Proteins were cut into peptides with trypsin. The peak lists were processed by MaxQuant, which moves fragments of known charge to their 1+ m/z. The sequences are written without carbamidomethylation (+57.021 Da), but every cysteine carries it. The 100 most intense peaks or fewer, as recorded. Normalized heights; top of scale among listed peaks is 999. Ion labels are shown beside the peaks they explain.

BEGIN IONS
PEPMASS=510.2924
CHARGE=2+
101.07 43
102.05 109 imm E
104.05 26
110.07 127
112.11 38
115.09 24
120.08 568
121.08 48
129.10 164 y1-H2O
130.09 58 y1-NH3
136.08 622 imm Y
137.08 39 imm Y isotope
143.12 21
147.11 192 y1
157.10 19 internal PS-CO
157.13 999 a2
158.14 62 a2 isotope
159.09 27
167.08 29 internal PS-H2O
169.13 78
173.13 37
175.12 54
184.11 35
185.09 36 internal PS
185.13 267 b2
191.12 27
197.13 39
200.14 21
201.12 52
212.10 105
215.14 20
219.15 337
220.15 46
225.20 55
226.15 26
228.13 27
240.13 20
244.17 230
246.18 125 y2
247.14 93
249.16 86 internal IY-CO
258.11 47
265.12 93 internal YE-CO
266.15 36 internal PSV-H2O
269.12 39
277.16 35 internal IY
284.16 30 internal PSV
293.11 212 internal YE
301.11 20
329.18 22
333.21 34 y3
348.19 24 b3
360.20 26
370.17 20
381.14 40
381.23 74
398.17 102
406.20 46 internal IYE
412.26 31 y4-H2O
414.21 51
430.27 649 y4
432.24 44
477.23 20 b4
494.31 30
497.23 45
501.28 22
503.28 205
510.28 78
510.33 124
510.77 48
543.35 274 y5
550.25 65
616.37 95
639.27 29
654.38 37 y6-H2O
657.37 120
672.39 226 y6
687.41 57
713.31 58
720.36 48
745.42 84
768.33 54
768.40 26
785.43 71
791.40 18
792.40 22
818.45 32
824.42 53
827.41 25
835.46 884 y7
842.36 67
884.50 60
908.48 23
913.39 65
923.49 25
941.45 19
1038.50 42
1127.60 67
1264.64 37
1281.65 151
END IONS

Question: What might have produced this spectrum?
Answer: AIYEIPSVK (almost certain)

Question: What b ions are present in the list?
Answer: b2, b3 and b4.

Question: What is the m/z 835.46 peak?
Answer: m/z 835.46 is due to y7, that is, the last 7 residues (YEIPSVK), charge 1+.

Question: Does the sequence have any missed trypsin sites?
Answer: No, none.

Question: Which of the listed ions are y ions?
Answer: y1, y2, y3, y4, y5, y6 and y7.